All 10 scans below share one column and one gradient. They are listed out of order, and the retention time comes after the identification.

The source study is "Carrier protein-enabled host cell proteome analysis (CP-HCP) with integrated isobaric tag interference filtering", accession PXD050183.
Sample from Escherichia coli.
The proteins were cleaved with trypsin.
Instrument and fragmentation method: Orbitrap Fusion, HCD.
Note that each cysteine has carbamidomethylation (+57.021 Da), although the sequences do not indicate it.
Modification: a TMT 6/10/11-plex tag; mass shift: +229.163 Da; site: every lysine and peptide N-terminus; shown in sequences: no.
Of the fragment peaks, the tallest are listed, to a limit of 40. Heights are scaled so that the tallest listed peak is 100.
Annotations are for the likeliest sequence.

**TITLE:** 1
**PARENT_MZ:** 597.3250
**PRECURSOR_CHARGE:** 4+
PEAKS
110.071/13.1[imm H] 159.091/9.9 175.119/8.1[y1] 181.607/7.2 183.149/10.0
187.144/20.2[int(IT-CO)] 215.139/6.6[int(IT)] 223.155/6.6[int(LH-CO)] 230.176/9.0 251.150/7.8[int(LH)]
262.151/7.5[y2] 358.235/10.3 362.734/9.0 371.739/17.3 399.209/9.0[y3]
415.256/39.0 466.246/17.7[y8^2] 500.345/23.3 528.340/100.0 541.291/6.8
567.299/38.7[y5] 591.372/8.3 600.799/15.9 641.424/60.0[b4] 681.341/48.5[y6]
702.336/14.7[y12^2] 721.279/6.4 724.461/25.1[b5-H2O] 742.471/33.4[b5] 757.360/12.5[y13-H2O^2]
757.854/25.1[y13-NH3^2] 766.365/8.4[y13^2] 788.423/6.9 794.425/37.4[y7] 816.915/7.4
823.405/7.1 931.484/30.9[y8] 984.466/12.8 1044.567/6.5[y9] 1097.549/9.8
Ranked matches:
* QGLITLQDDELHINPAHSR [99%]
Eluted at 34.9 min

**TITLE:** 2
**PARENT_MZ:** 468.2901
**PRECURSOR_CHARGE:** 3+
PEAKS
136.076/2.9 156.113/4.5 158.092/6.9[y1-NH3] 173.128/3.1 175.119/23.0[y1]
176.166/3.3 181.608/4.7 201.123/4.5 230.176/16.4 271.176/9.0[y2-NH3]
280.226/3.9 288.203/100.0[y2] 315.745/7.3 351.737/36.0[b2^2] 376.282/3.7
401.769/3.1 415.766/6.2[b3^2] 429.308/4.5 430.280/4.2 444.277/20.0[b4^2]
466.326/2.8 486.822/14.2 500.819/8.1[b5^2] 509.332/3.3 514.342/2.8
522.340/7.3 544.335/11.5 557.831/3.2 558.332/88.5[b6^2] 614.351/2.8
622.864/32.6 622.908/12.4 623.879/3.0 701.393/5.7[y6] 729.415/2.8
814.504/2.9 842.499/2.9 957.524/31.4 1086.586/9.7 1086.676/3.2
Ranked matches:
* KDQGIDLR [99%]
Eluted at 6.2 min

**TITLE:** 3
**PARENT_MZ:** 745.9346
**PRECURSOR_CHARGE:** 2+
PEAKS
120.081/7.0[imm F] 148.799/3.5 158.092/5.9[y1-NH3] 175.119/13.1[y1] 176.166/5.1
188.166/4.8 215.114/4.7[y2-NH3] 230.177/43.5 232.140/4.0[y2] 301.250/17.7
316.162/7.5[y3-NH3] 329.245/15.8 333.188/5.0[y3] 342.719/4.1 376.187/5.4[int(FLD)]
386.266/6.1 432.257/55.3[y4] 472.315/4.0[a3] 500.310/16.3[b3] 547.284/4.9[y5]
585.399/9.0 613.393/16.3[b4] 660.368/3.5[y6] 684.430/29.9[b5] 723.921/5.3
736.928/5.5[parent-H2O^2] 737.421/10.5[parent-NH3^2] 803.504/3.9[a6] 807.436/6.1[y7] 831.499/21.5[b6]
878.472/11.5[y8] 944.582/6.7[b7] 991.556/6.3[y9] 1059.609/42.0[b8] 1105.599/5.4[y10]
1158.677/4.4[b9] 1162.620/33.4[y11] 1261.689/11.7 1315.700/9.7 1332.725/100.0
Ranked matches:
* VGNLAFLDVTGR [99%]
Eluted at 85.5 min

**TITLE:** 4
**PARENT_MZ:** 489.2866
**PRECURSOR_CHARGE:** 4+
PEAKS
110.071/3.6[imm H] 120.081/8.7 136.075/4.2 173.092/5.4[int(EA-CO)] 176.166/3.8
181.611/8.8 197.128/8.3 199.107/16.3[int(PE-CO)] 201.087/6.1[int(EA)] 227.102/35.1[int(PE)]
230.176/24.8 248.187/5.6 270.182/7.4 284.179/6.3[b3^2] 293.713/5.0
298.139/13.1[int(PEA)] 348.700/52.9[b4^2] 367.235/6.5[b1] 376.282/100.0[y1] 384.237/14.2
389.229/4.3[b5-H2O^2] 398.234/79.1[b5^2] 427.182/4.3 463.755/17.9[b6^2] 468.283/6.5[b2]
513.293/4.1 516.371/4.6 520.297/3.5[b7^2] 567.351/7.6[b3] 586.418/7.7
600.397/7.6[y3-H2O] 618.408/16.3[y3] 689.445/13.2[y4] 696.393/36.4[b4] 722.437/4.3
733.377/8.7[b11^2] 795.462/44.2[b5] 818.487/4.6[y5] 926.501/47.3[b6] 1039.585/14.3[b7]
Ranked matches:
* HTVEVMIPEAEIK [99%]
Eluted at 43.6 min

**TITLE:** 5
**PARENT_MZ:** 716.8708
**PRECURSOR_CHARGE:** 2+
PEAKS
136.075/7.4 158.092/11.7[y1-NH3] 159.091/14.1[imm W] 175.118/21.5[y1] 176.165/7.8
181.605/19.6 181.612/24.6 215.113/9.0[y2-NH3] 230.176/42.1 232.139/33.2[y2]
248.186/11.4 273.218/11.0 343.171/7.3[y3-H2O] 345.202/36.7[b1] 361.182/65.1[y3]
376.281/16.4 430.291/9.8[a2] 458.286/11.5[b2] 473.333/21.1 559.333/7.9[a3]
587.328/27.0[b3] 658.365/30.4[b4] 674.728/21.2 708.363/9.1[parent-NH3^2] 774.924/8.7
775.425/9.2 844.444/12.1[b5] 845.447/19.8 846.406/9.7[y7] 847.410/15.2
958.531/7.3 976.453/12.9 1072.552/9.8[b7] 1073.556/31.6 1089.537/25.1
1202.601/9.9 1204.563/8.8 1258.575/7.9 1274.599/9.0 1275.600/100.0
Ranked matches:
* DIEAWLDEGR [99%]
Eluted at 57.9 min

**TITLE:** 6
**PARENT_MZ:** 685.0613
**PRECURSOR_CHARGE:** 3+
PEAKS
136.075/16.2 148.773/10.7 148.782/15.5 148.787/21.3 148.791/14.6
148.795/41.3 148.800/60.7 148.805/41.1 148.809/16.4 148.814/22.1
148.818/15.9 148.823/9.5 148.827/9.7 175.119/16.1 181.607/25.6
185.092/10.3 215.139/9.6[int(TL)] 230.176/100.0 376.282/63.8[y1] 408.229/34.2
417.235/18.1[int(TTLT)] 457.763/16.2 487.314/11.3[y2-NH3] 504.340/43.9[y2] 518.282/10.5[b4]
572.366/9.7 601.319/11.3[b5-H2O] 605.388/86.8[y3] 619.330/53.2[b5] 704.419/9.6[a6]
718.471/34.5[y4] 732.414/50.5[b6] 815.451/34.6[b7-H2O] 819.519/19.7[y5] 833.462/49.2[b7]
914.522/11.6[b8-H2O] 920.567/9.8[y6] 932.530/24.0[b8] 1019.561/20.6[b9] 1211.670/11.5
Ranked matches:
* SGSGTLTVSNTTLTQK [99%]
Eluted at 15.4 min

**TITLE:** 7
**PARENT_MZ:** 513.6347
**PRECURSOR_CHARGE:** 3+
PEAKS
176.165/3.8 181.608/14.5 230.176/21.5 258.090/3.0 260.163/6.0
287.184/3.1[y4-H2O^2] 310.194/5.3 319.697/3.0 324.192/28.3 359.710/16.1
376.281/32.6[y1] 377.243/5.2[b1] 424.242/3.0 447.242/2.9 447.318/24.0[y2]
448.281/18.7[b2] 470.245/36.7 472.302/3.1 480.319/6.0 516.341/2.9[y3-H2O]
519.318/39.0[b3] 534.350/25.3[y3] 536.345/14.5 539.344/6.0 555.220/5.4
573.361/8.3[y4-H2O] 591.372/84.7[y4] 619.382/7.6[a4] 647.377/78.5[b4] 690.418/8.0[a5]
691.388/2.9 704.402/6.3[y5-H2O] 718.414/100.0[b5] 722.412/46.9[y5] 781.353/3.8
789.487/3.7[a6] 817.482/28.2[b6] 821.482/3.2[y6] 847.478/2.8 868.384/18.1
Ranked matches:
* FAAQAVMGSAK [99%]
Eluted at 23.8 min

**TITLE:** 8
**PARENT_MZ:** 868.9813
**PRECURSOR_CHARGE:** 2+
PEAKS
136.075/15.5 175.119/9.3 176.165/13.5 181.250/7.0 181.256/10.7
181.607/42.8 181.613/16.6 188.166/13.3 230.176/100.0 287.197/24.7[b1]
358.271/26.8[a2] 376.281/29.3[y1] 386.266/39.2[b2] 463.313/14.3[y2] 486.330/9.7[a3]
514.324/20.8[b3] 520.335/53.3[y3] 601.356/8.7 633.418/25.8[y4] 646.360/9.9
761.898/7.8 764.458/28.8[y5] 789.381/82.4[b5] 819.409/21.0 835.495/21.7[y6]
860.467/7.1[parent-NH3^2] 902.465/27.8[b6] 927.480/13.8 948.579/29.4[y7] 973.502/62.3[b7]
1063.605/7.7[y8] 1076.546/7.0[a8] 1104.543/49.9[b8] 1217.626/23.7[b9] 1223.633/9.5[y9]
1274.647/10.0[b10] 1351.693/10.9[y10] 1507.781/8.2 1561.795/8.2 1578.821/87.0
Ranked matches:
* GVQCDLAMIGSK [99%]
Eluted at 38.3 min

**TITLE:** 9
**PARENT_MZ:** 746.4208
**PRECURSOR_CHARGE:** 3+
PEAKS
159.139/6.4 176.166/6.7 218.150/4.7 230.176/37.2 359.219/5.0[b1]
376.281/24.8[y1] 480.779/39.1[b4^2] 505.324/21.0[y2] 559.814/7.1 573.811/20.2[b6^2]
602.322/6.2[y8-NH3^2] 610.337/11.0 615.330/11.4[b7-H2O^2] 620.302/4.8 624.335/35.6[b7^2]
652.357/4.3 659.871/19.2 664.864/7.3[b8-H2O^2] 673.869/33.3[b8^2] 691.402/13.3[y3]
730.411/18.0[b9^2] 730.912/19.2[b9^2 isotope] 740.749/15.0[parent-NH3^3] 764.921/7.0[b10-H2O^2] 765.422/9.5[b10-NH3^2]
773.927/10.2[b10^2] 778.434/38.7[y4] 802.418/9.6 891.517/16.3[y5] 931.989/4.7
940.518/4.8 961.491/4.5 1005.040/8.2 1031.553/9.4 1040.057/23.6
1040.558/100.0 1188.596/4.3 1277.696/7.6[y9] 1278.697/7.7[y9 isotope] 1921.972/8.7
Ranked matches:
* EEKDGETVISWEK [99%]
Eluted at 22.2 min

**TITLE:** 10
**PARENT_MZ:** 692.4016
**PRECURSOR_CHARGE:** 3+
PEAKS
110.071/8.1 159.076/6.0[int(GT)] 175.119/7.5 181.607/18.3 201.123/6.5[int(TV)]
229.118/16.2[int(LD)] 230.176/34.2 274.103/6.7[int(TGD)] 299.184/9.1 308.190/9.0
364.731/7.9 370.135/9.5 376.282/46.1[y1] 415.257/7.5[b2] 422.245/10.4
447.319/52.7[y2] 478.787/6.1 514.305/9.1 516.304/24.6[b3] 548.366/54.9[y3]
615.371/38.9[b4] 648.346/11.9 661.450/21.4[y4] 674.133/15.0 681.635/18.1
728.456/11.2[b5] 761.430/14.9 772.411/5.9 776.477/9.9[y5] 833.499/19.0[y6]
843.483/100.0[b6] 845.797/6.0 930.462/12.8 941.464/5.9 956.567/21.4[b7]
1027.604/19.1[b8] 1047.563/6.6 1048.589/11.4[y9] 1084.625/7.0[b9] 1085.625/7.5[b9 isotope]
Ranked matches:
* GQTVLDLAGGTGDLTAK [99%]
Eluted at 69.1 min